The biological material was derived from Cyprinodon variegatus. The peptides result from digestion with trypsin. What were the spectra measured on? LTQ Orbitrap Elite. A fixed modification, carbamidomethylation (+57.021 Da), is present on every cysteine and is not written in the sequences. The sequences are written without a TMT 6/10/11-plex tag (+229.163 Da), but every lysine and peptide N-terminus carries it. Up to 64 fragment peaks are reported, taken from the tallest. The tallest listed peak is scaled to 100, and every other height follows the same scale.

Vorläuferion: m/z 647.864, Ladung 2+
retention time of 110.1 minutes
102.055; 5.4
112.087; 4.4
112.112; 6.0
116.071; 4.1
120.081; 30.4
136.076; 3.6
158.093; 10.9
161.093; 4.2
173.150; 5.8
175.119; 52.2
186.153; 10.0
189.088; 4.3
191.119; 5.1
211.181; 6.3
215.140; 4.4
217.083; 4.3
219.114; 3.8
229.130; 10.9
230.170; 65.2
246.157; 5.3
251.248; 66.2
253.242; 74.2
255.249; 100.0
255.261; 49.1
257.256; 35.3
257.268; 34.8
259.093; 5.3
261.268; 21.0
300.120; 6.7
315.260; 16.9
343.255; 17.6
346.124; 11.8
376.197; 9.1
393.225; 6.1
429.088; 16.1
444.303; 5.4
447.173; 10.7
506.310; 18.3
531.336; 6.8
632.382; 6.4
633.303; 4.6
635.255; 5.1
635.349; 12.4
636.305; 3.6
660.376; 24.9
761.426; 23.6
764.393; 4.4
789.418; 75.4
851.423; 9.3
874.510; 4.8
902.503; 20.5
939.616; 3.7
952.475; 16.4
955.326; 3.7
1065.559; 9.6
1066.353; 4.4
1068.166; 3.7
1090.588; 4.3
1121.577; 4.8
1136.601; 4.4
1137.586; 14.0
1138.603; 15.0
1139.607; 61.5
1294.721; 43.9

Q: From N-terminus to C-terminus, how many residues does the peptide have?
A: The peptide has 9 residues.

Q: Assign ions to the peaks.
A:
175.119	y1
246.157	y2
393.225	y3
506.310	y4
635.349	y5
764.393	y6
851.423	y7
952.475	y8
343.255	b1
444.303	b2
531.336	b3
660.376	b4
789.418	b5
902.503	b6
158.093	y1-NH3
229.130	y2-NH3
376.197	y3-NH3
315.260	a1
632.382	a4
761.426	a5
874.510	a6
1294.721	precursor
346.124	SEE internal
447.173	TSEE internal
102.055	immonium E
112.087	immonium R-NH3
120.081	immonium F
230.170	whole tag

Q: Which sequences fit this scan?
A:
* LTSEEIFAR, 99%